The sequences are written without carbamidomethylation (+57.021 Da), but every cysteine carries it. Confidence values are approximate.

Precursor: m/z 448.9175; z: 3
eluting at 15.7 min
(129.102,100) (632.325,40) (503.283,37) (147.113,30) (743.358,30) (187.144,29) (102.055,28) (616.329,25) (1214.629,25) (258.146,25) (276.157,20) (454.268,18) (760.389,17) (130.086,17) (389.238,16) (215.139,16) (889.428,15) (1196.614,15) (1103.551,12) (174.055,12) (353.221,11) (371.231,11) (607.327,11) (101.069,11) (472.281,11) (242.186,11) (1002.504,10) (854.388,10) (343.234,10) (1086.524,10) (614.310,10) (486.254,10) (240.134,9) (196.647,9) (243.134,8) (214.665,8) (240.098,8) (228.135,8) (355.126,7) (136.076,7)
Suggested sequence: IKTLEQENLQ[Deamidated]K
Match confidence: confident
PTMs: deamidation on Q10
Calculated monoisotopic mass: 1343.7296 Da
Error: +0.8 ppm
Intensity explained: 81%
Bonds covered: 10 of 10
From protein: Tropomyosin (SMACR_07536, A0A8S9A0W7)
Location: 29-39
Organism: Sordaria macrospora
Neutral mass: 1343.731 Da
Assigned peaks:
| m/z | ion |
|---|---|
| 147.113 | y1 +K |
| 276.157 | y2 +Q[Deamidated] |
| 389.238 | y3 +L |
| 503.283 | y4 +N |
| 632.325 | y5 +E |
| 760.389 | y6 +Q |
| 889.428 | y7 +E |
| 1002.504 | y8 +L |
| 1103.551 | y9 +T |
| 616.329 | y10++ +K |
| 242.186 | b2 +IK |
| 343.234 | b3 +T |
| 129.102 | y1-H2O |
| 130.086 | y1-NH3 |
| 258.146 | y2-H2O |
| 371.231 | y3-H2O |
| 486.254 | y4-NH3 |
| 614.310 | y5-H2O |
| 743.358 | y6-NH3 |
| 1086.524 | y9-NH3 |
| 1214.629 | y10-NH3 |
| 607.327 | y10-H2O++ |
| 187.144 | internal TL-CO |
| 215.139 | internal TL |
| 228.135 | internal NL |
| 243.134 | internal LE |
| 102.055 | E immonium |

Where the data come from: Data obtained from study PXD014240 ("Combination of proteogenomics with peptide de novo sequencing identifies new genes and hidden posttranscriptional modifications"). The sample comes from Sordaria macrospora. Protease used: trypsin.